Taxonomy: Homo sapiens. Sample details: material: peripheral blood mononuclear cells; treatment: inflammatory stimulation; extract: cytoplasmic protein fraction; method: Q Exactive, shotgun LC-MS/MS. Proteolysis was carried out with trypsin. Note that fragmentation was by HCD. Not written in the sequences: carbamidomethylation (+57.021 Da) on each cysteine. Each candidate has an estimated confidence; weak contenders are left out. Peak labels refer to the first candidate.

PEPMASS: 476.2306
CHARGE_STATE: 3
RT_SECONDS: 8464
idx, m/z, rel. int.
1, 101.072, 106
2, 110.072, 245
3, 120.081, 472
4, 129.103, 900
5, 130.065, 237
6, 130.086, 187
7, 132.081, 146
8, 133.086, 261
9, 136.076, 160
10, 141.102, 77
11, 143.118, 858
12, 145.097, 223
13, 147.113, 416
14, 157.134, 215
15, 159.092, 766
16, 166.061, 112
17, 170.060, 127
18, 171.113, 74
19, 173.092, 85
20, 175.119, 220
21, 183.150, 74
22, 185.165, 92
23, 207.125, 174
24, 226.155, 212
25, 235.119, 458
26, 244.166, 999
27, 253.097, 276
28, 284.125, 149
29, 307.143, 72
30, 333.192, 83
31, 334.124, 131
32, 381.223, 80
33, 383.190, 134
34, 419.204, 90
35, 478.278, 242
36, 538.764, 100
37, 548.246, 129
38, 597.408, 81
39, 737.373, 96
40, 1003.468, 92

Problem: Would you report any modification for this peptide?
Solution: Yes, it bears oxidation on M4.

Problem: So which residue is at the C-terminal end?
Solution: Lysine, symbol K.

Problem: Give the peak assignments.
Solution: 147.113 -> y(1), 244.166 -> y(2), 381.223 -> y(3), 478.278 -> y(4), 737.373 -> y(6), 171.113 -> b(2), 129.103 -> y(1)-18, 130.086 -> y(1)-17, 226.155 -> y(2)-18, 143.118 -> a(2), 207.125 -> internal PH-28, 235.119 -> internal PH, 334.124 -> internal WM(+15.99), 110.072 -> imm H, 159.092 -> imm W

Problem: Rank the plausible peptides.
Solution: GIWM(+15.99)WCVPHPK, probability 0.99

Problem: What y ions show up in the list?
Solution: y1, y2, y3, y4 and y6.

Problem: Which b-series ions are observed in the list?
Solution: b2.